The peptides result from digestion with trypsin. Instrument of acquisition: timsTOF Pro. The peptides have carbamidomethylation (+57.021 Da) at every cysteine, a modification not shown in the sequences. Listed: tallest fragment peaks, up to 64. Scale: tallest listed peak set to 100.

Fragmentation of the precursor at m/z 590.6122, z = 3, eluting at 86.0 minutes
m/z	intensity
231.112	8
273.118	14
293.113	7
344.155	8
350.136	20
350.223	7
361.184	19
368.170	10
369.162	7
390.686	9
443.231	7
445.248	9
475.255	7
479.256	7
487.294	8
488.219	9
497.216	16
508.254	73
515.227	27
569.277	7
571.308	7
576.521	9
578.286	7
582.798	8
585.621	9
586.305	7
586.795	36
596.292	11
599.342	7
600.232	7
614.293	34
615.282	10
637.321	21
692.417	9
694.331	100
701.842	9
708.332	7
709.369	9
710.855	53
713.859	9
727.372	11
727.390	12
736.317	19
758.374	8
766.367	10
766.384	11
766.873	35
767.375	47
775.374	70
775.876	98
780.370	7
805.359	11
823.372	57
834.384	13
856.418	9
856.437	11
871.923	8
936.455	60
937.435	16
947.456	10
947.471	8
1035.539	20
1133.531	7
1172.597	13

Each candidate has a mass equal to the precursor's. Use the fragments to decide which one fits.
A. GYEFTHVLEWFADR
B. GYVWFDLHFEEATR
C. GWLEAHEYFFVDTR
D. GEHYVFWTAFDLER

(A)

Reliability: 99%
Marked peaks: y3+ = 361.184; y4+ = 508.254; y5+ = 694.331; y6+ = 823.372; y7+ = 936.455; y8+ = 1035.539; y9+ = 1172.597; y9++ = 586.795; y10++ = 637.321; y11++ = 710.855; y12++ = 775.374; b3+ = 350.136; b7+ = 834.384; b8+ = 947.456; y2-NH3+ = 273.118; y3-NH3+ = 344.155; y6-H2O+ = 805.359; y9-NH3++ = 578.286; y11-H2O++ = 701.842; y12-H2O++ = 766.367; y12-NH3++ = 766.873; internal YE = 293.113; internal EFTH = 515.227; y12-NH3++ iso1 = 767.375; y12++ iso1 = 775.876